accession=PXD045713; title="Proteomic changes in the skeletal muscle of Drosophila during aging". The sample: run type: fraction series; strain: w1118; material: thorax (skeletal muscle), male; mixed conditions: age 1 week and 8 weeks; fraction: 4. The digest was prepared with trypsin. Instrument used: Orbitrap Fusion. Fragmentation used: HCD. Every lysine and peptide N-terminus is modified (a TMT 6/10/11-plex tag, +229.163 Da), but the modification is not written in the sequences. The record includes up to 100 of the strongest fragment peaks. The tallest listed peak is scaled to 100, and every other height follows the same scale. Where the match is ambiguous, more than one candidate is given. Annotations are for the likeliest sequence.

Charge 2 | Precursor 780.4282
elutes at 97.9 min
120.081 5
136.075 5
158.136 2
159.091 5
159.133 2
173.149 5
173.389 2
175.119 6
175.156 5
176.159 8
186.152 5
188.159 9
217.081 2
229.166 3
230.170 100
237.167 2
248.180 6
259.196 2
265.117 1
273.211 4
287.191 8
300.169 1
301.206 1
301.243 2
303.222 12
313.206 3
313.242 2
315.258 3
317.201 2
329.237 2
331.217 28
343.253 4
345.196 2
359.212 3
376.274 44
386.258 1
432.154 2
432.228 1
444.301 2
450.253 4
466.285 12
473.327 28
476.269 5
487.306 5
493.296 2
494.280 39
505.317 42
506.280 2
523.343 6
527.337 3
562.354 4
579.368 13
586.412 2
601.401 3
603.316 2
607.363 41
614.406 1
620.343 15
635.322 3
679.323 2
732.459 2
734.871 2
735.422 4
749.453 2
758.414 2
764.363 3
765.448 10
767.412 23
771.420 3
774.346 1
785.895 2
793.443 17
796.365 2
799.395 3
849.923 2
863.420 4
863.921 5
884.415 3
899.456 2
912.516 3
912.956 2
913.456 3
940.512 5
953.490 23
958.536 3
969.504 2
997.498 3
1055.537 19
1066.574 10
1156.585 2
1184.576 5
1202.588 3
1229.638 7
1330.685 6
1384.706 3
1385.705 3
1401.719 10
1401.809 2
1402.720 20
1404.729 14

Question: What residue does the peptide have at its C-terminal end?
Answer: It is lysine (K).

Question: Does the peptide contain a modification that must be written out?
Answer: No, none.

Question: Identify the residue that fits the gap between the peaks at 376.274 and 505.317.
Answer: The spacing of 129.043 matches glutamate (E), whose residue mass is 129.043.

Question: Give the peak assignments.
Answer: 376.274 is y1+, 505.317 is y2+, 620.343 is y3+, 767.412 is y4+, 953.490 is y5+, 1066.574 is y6+, 1229.638 is y7+, 331.217 is b1+, 494.280 is b2+, 607.363 is b3+, 793.443 is b4+, 940.512 is b5+, 1055.537 is b6+, 1184.576 is b7+, 487.306 is y2-H2O+, 603.316 is y3-NH3+, 476.269 is b2-H2O+, 303.222 is a1+, 466.285 is a2+, 579.368 is a3+, 765.448 is a4+, 912.516 is a5+, 1156.585 is a7+, 771.420 is p-H2O++, 300.169 is internal LW, 120.081 is F immonium, 136.075 is Y immonium, 159.091 is W immonium, 230.170 is tag ion

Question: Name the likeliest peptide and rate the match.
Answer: TYLWFDEK, 99%

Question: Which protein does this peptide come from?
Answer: MOB kinase activator-like 2 (Mob2, Q8IQG1), residues 224 to 231 (other genes whose proteins hold it: 1).

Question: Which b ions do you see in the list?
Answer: b1, b2, b3, b4, b5, b6 and b7.

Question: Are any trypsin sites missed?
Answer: Count: 0.